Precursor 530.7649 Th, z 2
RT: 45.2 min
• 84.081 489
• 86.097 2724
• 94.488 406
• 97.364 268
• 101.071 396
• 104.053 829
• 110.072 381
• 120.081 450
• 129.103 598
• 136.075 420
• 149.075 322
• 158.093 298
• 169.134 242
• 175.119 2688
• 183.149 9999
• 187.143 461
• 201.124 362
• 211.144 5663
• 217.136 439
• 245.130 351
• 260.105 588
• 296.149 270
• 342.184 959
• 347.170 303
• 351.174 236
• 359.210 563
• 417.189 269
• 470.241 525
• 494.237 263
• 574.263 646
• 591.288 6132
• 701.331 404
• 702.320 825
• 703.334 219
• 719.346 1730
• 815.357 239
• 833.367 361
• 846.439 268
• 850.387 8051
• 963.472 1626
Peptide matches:
  PIMQPFGDR (confident, 99%)
Molecular formula: C47H73N13O13S
Calculated mass: 1059.5172 Da
Mass error: -1.8 ppm
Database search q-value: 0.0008
Source protein: Valine--tRNA ligase (valS, A1B4H8)
Protein positions: 423-431
Observed mass: 1059.515 Da
Stretches of unproven order: G7-D8
Ion assignments: 86.097 immonium L/I, 101.071 immonium Q, 104.053 immonium M, 120.081 immonium F, 158.093 y1-NH3, 175.119 y1, 183.149 a2, 211.144 b2, 217.136 internal IM-CO, 245.130 internal IM, 260.105 internal MQ, 296.149 y5^2, 342.184 b3, 347.170 y3, 351.174 y6-H2O^2, 470.241 b4, 494.237 y4, 574.263 y5-NH3, 591.288 y5, 701.331 y6-H2O, 702.320 y6-NH3, 719.346 y6, 833.367 y7-NH3, 850.387 y7, 963.472 y8

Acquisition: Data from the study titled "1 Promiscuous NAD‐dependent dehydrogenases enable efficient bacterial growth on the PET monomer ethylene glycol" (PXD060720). The sample is from Paracoccus denitrificans SD1. Sample details: material: cells. The protease used was trypsin. The mass spectrometer used was Orbitrap Exploris 480, with HCD as the fragmentation method.